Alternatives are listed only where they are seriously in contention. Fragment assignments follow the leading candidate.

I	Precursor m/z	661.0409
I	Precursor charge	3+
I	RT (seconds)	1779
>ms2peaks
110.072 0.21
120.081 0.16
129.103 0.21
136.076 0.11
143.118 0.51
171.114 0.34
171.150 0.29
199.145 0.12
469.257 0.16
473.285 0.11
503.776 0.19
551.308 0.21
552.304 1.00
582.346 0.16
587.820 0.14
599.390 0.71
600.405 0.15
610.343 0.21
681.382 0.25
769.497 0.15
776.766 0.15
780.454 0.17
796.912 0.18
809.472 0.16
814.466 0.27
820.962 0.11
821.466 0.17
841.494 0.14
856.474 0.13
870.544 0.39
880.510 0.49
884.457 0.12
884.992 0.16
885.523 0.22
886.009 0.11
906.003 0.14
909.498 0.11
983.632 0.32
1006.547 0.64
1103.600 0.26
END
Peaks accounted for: 129.103 = y1-H2O | 143.118 = a2 | 171.114 = b2 | 599.390 = y6 | 769.497 = y8 | 856.474 = y16++ | 870.544 = y9 | 906.003 = y17++ | 909.498 = b18-NH3++ | 983.632 = y10
Peptide call: AVVEENENILTAVPGIGKK (confidence 90%)
Mods: none
Elemental formula: C87H149N23O29
Mass error: +5.9 ppm
Intensity explained: 31%
Backbone bonds with an ion: 6 of 18
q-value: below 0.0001
Observed mass: 1980.101 Da
Likely co-fragmented peptide: LAFHLLNAPPEVAHNLAR [z=3] - 469.257 = b4 | 473.285 = y4 | 582.346 = b5 | 610.343 = y5 | 681.382 = y6 | 780.454 = y7 | 809.472 = b7 | 880.510 = b8 | 1006.547 = y9 | 1103.600 = y10

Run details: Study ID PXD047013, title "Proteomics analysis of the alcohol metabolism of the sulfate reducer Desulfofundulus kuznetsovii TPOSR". The sample was sourced from Desulfofundulus sp. TPOSR. Recorded for this sample: strain: TPOSR (DSM 110707); genome: GCF_011393055.1; material: cells; treatment: lactate (20 mM) as electron donor; time: mid-exponential phase. Proteolysis: trypsin. Fragmentation was carried out by HCD, with Orbitrap Exploris 480 as the instrument.